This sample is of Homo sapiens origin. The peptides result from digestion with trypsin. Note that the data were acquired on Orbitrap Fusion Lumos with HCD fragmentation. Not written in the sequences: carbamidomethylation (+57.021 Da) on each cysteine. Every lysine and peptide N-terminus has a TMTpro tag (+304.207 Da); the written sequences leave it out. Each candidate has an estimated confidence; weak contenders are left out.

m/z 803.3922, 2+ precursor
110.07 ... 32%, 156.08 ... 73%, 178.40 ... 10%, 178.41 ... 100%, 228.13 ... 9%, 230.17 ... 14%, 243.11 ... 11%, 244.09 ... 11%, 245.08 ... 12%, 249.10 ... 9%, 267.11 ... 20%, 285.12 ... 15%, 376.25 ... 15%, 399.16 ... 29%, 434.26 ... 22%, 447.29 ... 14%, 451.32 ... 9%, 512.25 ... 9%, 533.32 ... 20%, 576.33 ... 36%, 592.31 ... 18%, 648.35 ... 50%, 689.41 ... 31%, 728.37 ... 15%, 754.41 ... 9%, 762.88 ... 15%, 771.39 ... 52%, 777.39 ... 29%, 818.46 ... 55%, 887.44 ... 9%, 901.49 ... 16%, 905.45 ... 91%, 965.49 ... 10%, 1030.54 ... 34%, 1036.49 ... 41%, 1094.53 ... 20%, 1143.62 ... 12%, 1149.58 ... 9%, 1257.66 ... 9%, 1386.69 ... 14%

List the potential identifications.
AAELEM[Oxidation]ELNEH [99%]

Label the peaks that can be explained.
H immonium at 110.07, y1 at 156.08, y2-H2O at 267.11, y2 at 285.12, b1 at 376.25, y3 at 399.16, b2 at 447.29, y4 at 512.25, b3 at 576.33, b4 at 689.41, precursor-CH4SO^2+ at 771.39, b5 at 818.46, b6-CH4SO at 901.49, b6 at 965.49, b7-CH4SO at 1030.54, b7 at 1094.53, b8-CH4SO at 1143.62, b9-CH4SO at 1257.66

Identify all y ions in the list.
y1, y2, y3 and y4.

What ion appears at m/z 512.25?
The m/z 512.25 peak is y4, meaning the last 4 residues (LNEH), charge 1+.

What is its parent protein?
Prefoldin subunit 2 (PFDN2, Q9UHV9), residues 44 to 54.

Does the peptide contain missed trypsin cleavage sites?
None.